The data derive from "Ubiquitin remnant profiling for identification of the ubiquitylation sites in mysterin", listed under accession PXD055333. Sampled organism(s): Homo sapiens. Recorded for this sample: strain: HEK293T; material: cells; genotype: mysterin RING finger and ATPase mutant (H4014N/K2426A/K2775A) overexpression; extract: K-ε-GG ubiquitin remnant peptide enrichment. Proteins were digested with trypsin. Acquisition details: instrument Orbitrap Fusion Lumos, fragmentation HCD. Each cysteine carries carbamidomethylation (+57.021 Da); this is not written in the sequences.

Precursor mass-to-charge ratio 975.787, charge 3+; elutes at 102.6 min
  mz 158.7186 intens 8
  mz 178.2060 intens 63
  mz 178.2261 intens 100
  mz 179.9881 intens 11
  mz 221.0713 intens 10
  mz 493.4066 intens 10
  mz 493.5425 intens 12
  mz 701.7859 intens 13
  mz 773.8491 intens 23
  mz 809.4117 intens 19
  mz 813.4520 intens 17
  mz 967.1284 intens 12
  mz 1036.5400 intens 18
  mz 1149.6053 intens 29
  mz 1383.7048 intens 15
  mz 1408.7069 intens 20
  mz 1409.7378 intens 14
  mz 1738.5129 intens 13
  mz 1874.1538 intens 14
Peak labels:
- y7, 809.4117
- y9 +NI, 1036.5400
- y10 +I, 1149.6053
- y13 +TSA, 1408.7069
Match: DM[+15.9949]AK[+114.0429]SYYEANDVTSAINIIDEAFSK
Certainty: 60%
Runners-up: something unlisted (prob. 40%)
Precursor neutral mass: 2924.339 Da